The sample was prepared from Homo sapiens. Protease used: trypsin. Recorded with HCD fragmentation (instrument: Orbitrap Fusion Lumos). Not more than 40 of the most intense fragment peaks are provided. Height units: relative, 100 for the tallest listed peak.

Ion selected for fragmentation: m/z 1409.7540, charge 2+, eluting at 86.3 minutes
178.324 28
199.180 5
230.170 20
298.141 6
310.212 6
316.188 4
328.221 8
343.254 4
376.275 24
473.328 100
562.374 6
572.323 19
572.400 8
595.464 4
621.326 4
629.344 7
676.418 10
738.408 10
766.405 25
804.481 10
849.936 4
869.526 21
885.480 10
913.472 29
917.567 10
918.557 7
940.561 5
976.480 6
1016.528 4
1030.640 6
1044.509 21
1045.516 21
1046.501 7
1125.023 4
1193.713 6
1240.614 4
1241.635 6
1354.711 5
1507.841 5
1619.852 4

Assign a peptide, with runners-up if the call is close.
[TMT6plex]-LNDGHFMPVLGFGTYAPAEVPK[TMT6plex]
Confidence: confident
Competing matches: none

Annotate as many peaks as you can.
376.28,y1
473.33,y2
572.40,y3
869.53,y6
940.56,y7
343.25,b1
572.32,b3
629.34,b4
766.41,b5
913.47,b6
1044.51,b7
738.41,a5
885.48,a6
298.14,int. PAE
310.21,int. PVL
230.17,cleaved tag
1045.52,b7 iso1